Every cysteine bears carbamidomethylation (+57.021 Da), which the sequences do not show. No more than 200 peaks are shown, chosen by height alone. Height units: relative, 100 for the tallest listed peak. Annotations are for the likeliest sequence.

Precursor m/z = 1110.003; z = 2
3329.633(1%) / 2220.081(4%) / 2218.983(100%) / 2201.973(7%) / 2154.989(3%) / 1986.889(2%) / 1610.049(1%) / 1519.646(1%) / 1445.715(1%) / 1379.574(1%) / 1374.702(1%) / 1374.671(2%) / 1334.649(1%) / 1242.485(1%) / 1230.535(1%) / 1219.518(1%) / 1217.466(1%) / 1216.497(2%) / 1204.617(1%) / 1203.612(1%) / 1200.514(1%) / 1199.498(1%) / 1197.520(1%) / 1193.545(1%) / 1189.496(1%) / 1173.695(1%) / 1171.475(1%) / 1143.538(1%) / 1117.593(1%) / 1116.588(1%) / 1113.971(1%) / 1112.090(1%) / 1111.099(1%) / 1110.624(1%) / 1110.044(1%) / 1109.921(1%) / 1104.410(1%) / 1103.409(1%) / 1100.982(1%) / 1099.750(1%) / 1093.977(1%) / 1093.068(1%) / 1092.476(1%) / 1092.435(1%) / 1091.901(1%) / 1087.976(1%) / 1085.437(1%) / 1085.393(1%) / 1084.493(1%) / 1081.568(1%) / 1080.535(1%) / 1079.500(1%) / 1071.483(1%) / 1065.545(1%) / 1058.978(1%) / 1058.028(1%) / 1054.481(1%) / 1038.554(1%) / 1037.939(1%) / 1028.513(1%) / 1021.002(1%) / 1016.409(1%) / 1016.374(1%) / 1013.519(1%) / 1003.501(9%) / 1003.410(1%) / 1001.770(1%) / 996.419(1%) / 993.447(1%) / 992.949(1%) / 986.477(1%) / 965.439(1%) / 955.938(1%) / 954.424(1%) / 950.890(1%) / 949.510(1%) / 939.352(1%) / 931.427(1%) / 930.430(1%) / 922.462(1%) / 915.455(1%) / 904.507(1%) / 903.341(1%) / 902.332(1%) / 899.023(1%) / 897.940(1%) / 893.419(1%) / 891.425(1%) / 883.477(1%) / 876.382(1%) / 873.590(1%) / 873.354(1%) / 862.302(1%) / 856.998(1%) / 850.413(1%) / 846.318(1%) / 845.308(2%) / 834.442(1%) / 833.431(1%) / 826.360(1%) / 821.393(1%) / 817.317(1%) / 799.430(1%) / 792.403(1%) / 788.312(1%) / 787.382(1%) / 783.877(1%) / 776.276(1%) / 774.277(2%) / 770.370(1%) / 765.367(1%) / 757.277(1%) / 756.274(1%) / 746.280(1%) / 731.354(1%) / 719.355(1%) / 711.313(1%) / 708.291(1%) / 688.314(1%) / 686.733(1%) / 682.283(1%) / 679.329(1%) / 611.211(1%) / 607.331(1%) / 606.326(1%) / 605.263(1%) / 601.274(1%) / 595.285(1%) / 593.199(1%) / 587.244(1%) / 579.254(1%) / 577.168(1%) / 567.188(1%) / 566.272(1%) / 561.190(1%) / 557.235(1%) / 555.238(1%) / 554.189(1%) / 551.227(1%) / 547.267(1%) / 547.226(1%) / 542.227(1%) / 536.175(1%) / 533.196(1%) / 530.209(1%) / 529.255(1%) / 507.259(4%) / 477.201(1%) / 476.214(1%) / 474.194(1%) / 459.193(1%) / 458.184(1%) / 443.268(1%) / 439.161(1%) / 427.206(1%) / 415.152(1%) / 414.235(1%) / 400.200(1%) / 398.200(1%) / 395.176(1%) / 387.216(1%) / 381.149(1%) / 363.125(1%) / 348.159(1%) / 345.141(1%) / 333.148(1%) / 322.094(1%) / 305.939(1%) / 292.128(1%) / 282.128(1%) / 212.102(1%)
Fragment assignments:
ion	m/z
prec	2218.983
y8	1003.501
y4	507.259
b7	774.277
b8	845.308
b12	1216.497
y12	1374.671
y5	606.326
b5	554.189
b6	611.211
y13	1445.715
y5+i	607.331
y9	1116.588
y10	1203.612
y6	792.403
y18^2	992.949
a8	817.317
b5-18	536.175
b10	1016.374
y8-17	986.477
y9+i	1117.593
a7	746.280
b6-18	593.199
b4	439.161
prec-18^2	1100.982
b9	902.332
b7-18	756.274
y17-17^2	955.938
b11	1103.409
y18^2+i	993.447
b3	292.128
y10+i	1204.617
b8+i	846.318
b7-18+i	757.277
y12-17^2	679.329
b11-18	1085.393
Possible peptides:
1. AYGM[Oxidation]DGYAGNSLPNWVCLSK 0.90
Modified residues: oxidation on M4; Cleavages seen: 14 of 19; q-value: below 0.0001; Source protein: lysozyme (LYSC2, B5XA65); Residues: 29-48

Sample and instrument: The proteins underwent trypsin digestion. Instrument used: timsTOF Pro.